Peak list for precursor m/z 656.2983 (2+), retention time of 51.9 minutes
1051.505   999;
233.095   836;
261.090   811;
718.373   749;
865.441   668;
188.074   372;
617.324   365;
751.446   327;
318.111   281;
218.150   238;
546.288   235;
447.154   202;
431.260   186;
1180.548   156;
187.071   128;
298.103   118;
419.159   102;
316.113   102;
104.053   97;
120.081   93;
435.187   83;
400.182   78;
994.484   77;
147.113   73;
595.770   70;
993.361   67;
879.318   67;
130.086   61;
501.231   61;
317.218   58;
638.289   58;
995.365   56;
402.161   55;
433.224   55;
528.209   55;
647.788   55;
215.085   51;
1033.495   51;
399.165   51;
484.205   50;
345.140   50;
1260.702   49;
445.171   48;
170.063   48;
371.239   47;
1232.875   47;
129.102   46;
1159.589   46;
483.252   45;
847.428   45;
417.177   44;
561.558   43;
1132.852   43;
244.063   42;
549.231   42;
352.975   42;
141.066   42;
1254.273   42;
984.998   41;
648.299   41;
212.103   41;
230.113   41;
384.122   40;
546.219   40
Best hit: MEGEFTADNVAK
How sure: firm
Not ruled out: none
Theoretical neutral mass: 1310.5813 Da
Share of listed intensity explained: 76%
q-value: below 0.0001
Order not fixed by the main ion series: none
Peak assignments: 147.113 -> y(1), 218.150 -> y(2), 317.218 -> y(3), 431.260 -> y(4), 546.288 -> y(5), 617.324 -> y(6), 718.373 -> y(7), 865.441 -> y(8), 433.224 -> y(8)^2, 994.484 -> y(9), 1051.505 -> y(10), 1180.548 -> y(11), 261.090 -> b(2), 318.111 -> b(3), 447.154 -> b(4), 129.102 -> y(1)-H2O, 130.086 -> y(1)-NH3, 847.428 -> y(8)-H2O, 1033.495 -> y(10)-H2O, 233.095 -> a(2), 419.159 -> a(4), 647.788 -> parent-NH3^2, 187.071 -> internal-EG, 298.103 -> internal-EGE-H2O, 316.113 -> internal-EGE, 400.182 -> internal-ADNV, 402.161 -> internal-TADN, 435.187 -> internal-GEFT, 104.053 -> M immonium, 120.081 -> F immonium

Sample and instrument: The sample was sourced from Chlamydomonas reinhardtii. Sample conditions: material: soluble secretome of mating gametes; extract: SDS-PAGE gel slice, tryptic digest. The digestion used trypsin. Spectra from Orbitrap Fusion.